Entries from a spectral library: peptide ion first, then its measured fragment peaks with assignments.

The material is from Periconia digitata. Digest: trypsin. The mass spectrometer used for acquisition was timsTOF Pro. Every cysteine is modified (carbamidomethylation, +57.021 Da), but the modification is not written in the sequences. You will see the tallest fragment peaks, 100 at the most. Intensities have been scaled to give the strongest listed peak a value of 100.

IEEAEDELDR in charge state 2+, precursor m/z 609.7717
mz 1218.5380 intens 48 (p)
mz 1175.4700 intens 25
mz 1157.4900 intens 4
mz 1138.4561 intens 5
mz 1130.4600 intens 4
mz 1115.4520 intens 1
mz 1114.3500 intens 5
mz 1105.4540 intens 37 (y9)
mz 1087.4480 intens 8 (y9-18)
mz 1086.4301 intens 11
mz 1072.3640 intens 2
mz 1069.4399 intens 2
mz 1055.3571 intens 1
mz 1032.5210 intens 2
mz 1001.3740 intens 2
mz 979.5680 intens 1
mz 977.3900 intens 1
mz 976.4150 intens 100 (y8)
mz 974.4290 intens 1
mz 958.4060 intens 9 (y8-18)
mz 940.3760 intens 1
mz 933.3360 intens 7
mz 931.3520 intens 1
mz 918.3400 intens 1
mz 914.4950 intens 2
mz 906.4130 intens 3
mz 902.5070 intens 1
mz 897.3300 intens 1
mz 886.5440 intens 2
mz 868.3050 intens 1
mz 865.2630 intens 1
mz 849.3780 intens 1
mz 847.3740 intens 53 (y7)
mz 838.3090 intens 1
mz 832.4270 intens 1
mz 829.4240 intens 7
mz 790.4960 intens 1
mz 788.3190 intens 1
mz 776.3340 intens 32 (y6)
mz 774.3560 intens 2
mz 758.3200 intens 4 (y6-18)
mz 746.2700 intens 1
mz 702.3880 intens 1
mz 701.1840 intens 1
mz 691.1730 intens 1
mz 689.2700 intens 1
mz 686.2290 intens 2
mz 685.2590 intens 1
mz 653.2170 intens 2
mz 647.2910 intens 29 (y5)
mz 632.2760 intens 1
mz 622.2640 intens 1
mz 601.2390 intens 8
mz 600.7510 intens 4
mz 599.3300 intens 2
mz 592.7510 intens 4
mz 592.2260 intens 2
mz 587.7360 intens 10
mz 582.7010 intens 2
mz 572.3090 intens 2
mz 567.2770 intens 2
mz 553.2180 intens 3
mz 538.1500 intens 2
mz 532.2680 intens 10 (y4)
mz 531.0510 intens 2
mz 530.3930 intens 1
mz 521.7380 intens 1
mz 514.2760 intens 1
mz 502.2900 intens 1
mz 492.6830 intens 1
mz 488.6990 intens 3
mz 480.7060 intens 2
mz 466.6780 intens 2
mz 444.1590 intens 2
mz 443.2060 intens 4 (b4)
mz 441.1610 intens 2
mz 427.1410 intens 1
mz 421.2160 intens 2
mz 417.1620 intens 1
mz 415.6890 intens 3
mz 403.2240 intens 3 (y3)
mz 401.1460 intens 2
mz 391.2360 intens 1
mz 376.6420 intens 1
mz 372.1710 intens 6 (b3)
mz 367.6190 intens 2
mz 354.1600 intens 1 (b3-18)
mz 316.1190 intens 1
mz 312.1160 intens 2
mz 284.1210 intens 1
mz 277.1490 intens 1
mz 269.1500 intens 1
mz 248.1560 intens 1
mz 243.1300 intens 9 (b2)
mz 215.1310 intens 1
Confidence in the match: very high

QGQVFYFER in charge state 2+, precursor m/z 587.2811
mz 1303.7200 intens 4
mz 1173.5811 intens 26
mz 1155.5510 intens 100
mz 1110.4700 intens 6
mz 1084.5699 intens 2
mz 1074.5610 intens 2
mz 1062.5649 intens 4
mz 1056.5310 intens 3
mz 1045.5120 intens 20 (y8)
mz 999.4480 intens 2 (b8)
mz 989.7070 intens 2
mz 988.4840 intens 12 (y7)
mz 987.5290 intens 1
mz 983.4430 intens 2
mz 974.1880 intens 3
mz 973.4780 intens 4
mz 971.4570 intens 2 (y7-17)
mz 954.5330 intens 1
mz 951.4770 intens 6
mz 950.9730 intens 1
mz 947.5000 intens 4
mz 933.4810 intens 3
mz 928.5130 intens 1
mz 882.3550 intens 1
mz 868.4030 intens 1
mz 860.4270 intens 38 (y6)
mz 852.3930 intens 2 (b7-18)
mz 833.3740 intens 2
mz 819.4430 intens 2
mz 817.4540 intens 16
mz 797.2700 intens 2
mz 794.4440 intens 2
mz 784.2940 intens 2
mz 763.3680 intens 1
mz 761.3560 intens 92 (y5)
mz 751.3430 intens 5
mz 745.3910 intens 2
mz 744.3320 intens 3 (y5-17)
mz 743.3800 intens 2
mz 726.3290 intens 2
mz 726.1980 intens 1
mz 715.3420 intens 2
mz 706.3190 intens 1 (b6-17)
mz 691.3180 intens 2
mz 680.3030 intens 1
mz 679.2300 intens 1
mz 677.3360 intens 2
mz 676.3490 intens 5
mz 649.3090 intens 2
mz 639.3770 intens 2
mz 625.2190 intens 3
mz 614.2910 intens 34 (y4)
mz 596.2750 intens 4 (y4-18)
mz 579.9880 intens 2
mz 572.3470 intens 2
mz 570.2550 intens 6
mz 569.7720 intens 3
mz 564.7370 intens 5
mz 537.4070 intens 2
mz 532.2820 intens 3
mz 525.2240 intens 3
mz 523.7900 intens 2
mz 520.3040 intens 2
mz 517.1710 intens 2
mz 515.2570 intens 2
mz 488.5430 intens 1
mz 488.2460 intens 2
mz 486.2350 intens 5 (y7-17^2)
mz 481.2060 intens 2
mz 467.6870 intens 3
mz 467.2470 intens 2
mz 457.2550 intens 2
mz 451.2270 intens 14 (y3)
mz 450.6760 intens 2
mz 436.1950 intens 2
mz 435.2010 intens 4
mz 427.2920 intens 2
mz 409.2250 intens 3
mz 403.2470 intens 3
mz 401.1710 intens 2
mz 399.2180 intens 2
mz 396.1920 intens 7
mz 395.1960 intens 2 (b4-18)
mz 385.2210 intens 1
mz 379.1600 intens 2
mz 376.6580 intens 2
mz 373.6450 intens 2
mz 369.1970 intens 1
mz 368.1890 intens 4
mz 365.1850 intens 2
mz 351.1640 intens 5
mz 317.1280 intens 2
mz 314.1380 intens 6
mz 300.1230 intens 2
mz 297.1150 intens 13 (b3-17)
mz 296.1270 intens 2
mz 288.2020 intens 2
mz 246.6910 intens 3
mz 215.1360 intens 2
mz 148.1760 intens 1
Confidence in the match: very high

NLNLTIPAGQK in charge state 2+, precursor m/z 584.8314
mz 1550.7980 intens 16
mz 1168.6331 intens 13
mz 1151.6270 intens 37
mz 1066.6071 intens 3
mz 1064.6110 intens 9
mz 1056.5560 intens 3
mz 1055.6080 intens 1
mz 956.4670 intens 3
mz 952.5010 intens 3
mz 943.4500 intens 11
mz 942.6860 intens 2
mz 941.5350 intens 100 (y9)
mz 937.4970 intens 2
mz 929.4920 intens 2
mz 924.5120 intens 12 (y9-17)
mz 912.4980 intens 8
mz 908.5020 intens 2
mz 906.4710 intens 3
mz 865.3770 intens 2
mz 861.4570 intens 1
mz 857.4800 intens 1
mz 855.4660 intens 6
mz 853.4370 intens 1
mz 846.4050 intens 2
mz 844.3640 intens 2
mz 837.4710 intens 7 (b8)
mz 827.4920 intens 59 (y8)
mz 824.4260 intens 4
mz 807.4950 intens 2
mz 796.4360 intens 1
mz 778.4240 intens 2
mz 758.4080 intens 5
mz 747.9000 intens 2
mz 741.4030 intens 2
mz 724.3960 intens 2
mz 714.4060 intens 75 (y7)
mz 696.4010 intens 2 (y7-18)
mz 687.3700 intens 4
mz 671.7960 intens 2
mz 662.3750 intens 1
mz 661.7900 intens 2
mz 651.3800 intens 6 (b6-18)
mz 644.3480 intens 1
mz 643.3830 intens 4
mz 635.3500 intens 2
mz 623.3710 intens 5
mz 622.2670 intens 3
mz 619.3750 intens 1
mz 616.3360 intens 3
mz 613.3600 intens 43 (y6)
mz 609.3370 intens 1
mz 589.3570 intens 1
mz 577.8190 intens 2
mz 575.8280 intens 5 (p-18^2)
mz 575.7460 intens 3
mz 567.8050 intens 2
mz 565.3380 intens 2
mz 562.2930 intens 4
mz 560.9450 intens 2
mz 556.3010 intens 4 (b5)
mz 553.7720 intens 2
mz 538.2980 intens 16 (b5-18)
mz 533.3090 intens 4
mz 525.2630 intens 4
mz 523.2700 intens 2
mz 521.2670 intens 7
mz 500.2770 intens 81 (y5)
mz 500.0300 intens 2
mz 491.1930 intens 3
mz 482.2580 intens 2
mz 476.7620 intens 1
mz 463.2690 intens 2
mz 459.2170 intens 1
mz 455.2580 intens 11 (b4)
mz 450.2710 intens 1
mz 427.2640 intens 2 (a4)
mz 425.2080 intens 6
mz 419.2430 intens 1
mz 410.2210 intens 3
mz 407.2290 intens 1
mz 405.2420 intens 2 (y8-18^2)
mz 403.2250 intens 2 (y4)
mz 397.2060 intens 2
mz 388.2020 intens 2
mz 385.5400 intens 2
mz 377.1450 intens 1
mz 344.1750 intens 2
mz 342.1730 intens 7 (b3)
mz 340.1940 intens 1
mz 332.1880 intens 2 (y3)
mz 330.6450 intens 3
mz 329.1780 intens 3 (internal-NLT)
mz 324.3900 intens 1
mz 322.1860 intens 2
mz 311.1710 intens 2
mz 307.1390 intens 2
mz 257.1280 intens 1
mz 233.1610 intens 5
mz 211.1030 intens 2 (b2-17)
mz 200.1420 intens 3
Confidence in the match: very high

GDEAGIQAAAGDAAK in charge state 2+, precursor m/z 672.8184
mz 1343.7330 intens 35
mz 1066.0660 intens 3
mz 1044.9370 intens 1
mz 1043.5460 intens 13 (y12)
mz 1026.5020 intens 2 (y12-17)
mz 1014.4020 intens 3
mz 988.5010 intens 3
mz 972.5100 intens 88 (y11)
mz 963.3980 intens 5
mz 927.4700 intens 2
mz 915.4780 intens 17 (y10)
mz 885.4080 intens 2
mz 875.2230 intens 2
mz 871.2320 intens 3
mz 866.4050 intens 2 (b10-18)
mz 830.4710 intens 2
mz 826.5340 intens 2
mz 826.3930 intens 3
mz 813.3590 intens 13 (b9)
mz 812.3980 intens 2
mz 804.4010 intens 12
mz 802.3990 intens 100 (y9)
mz 801.9050 intens 3
mz 801.5480 intens 1
mz 797.3550 intens 2
mz 796.3660 intens 5
mz 786.4010 intens 8
mz 785.3780 intens 22 (y9-17)
mz 784.3910 intens 2 (y9-18)
mz 782.3680 intens 2
mz 767.3580 intens 2
mz 743.3220 intens 12
mz 738.2920 intens 3
mz 728.3630 intens 3
mz 724.3110 intens 7 (b8-18)
mz 702.3750 intens 3
mz 678.3460 intens 5
mz 676.3410 intens 1
mz 664.2400 intens 3
mz 663.8130 intens 19 (p-18^2)
mz 657.3040 intens 6 (y8-17)
mz 655.7970 intens 4
mz 654.2830 intens 3 (b7-17)
mz 643.2530 intens 2
mz 631.3010 intens 2
mz 629.2490 intens 4
mz 627.2960 intens 2
mz 625.3290 intens 7
mz 614.2760 intens 6
mz 612.2160 intens 8
mz 603.3030 intens 61 (y7)
mz 598.7470 intens 1
mz 585.2720 intens 3
mz 558.2020 intens 4
mz 556.2770 intens 2
mz 552.2690 intens 3
mz 544.6470 intens 2
mz 543.2320 intens 14 (b6)
mz 540.2010 intens 2
mz 532.2690 intens 32 (y6)
mz 525.2280 intens 22 (b6-18)
mz 522.7870 intens 6
mz 515.2410 intens 23 (y6-17)
mz 514.2470 intens 2 (y6-18)
mz 510.2240 intens 4
mz 497.2190 intens 11
mz 483.0830 intens 2
mz 471.2490 intens 3
mz 467.2300 intens 3
mz 461.2330 intens 17 (y5)
mz 458.2440 intens 3 (y10^2)
mz 457.1990 intens 9
mz 454.1950 intens 4
mz 443.2100 intens 5
mz 441.2110 intens 6
mz 430.1540 intens 10 (b5)
mz 427.1550 intens 2
mz 413.1570 intens 2
mz 412.1470 intens 3 (b5-18)
mz 410.2030 intens 6
mz 408.1500 intens 4
mz 404.2140 intens 3 (y4)
mz 402.1550 intens 5 (a5)
mz 401.7020 intens 4 (y9^2)
mz 399.1930 intens 4
mz 394.1310 intens 3
mz 386.1630 intens 2
mz 373.1280 intens 4 (b4)
mz 371.1880 intens 2 (internal-EAGI)
mz 365.1030 intens 2
mz 355.1190 intens 3 (b4-18)
mz 354.1690 intens 4
mz 343.1950 intens 2
mz 338.9040 intens 2
mz 327.1260 intens 5
mz 325.2210 intens 2
mz 302.0940 intens 15 (b3)
mz 289.5000 intens 2
mz 284.0870 intens 3 (b3-18)
mz 245.0740 intens 2 (internal-DE)
Confidence in the match: very high

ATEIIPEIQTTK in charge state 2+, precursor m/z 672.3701
mz 1344.6880 intens 14
mz 1325.6650 intens 10
mz 1271.6281 intens 3
mz 1239.6420 intens 2
mz 1184.5310 intens 2
mz 1171.6560 intens 2 (y10)
mz 1133.5160 intens 1
mz 1118.5450 intens 7
mz 1115.5990 intens 13
mz 1101.5601 intens 1
mz 1095.3781 intens 1
mz 1086.5090 intens 1
mz 1058.5811 intens 1
mz 1047.5610 intens 1
mz 1044.6110 intens 5
mz 1042.8990 intens 1
mz 1042.6040 intens 8 (y9)
mz 1028.5610 intens 3
mz 1026.5720 intens 1
mz 1005.4640 intens 9
mz 988.4510 intens 2
mz 929.5250 intens 21 (y8)
mz 913.3170 intens 1
mz 912.5070 intens 1 (y8-17)
mz 877.4030 intens 5
mz 872.5120 intens 4
mz 816.4390 intens 100 (y7)
mz 815.5250 intens 1
mz 799.4690 intens 1
mz 719.3870 intens 1 (y6)
mz 716.4190 intens 3
mz 711.4260 intens 2
mz 709.4660 intens 1
mz 701.3640 intens 1
mz 674.8150 intens 2
mz 665.3370 intens 1
mz 629.2490 intens 1
mz 613.4400 intens 1
mz 608.2900 intens 1
mz 590.3450 intens 2 (y5)
mz 588.3630 intens 4
mz 577.2950 intens 2
mz 569.2800 intens 1
mz 528.2990 intens 7 (b5)
mz 522.2460 intens 2
mz 510.2880 intens 2 (b5-18)
mz 503.2290 intens 2
mz 500.3060 intens 4 (a5)
mz 496.1920 intens 1
mz 492.7780 intens 1
mz 489.2630 intens 1
mz 477.2670 intens 2 (y4)
mz 468.2980 intens 1
mz 415.2140 intens 14 (b4)
mz 391.2310 intens 2
mz 387.2220 intens 6 (a4)
mz 371.1880 intens 2 (internal-EIQ)
mz 302.1310 intens 4 (b3)
mz 286.1320 intens 2
mz 284.1240 intens 7 (b3-18)
Confidence in the match: very high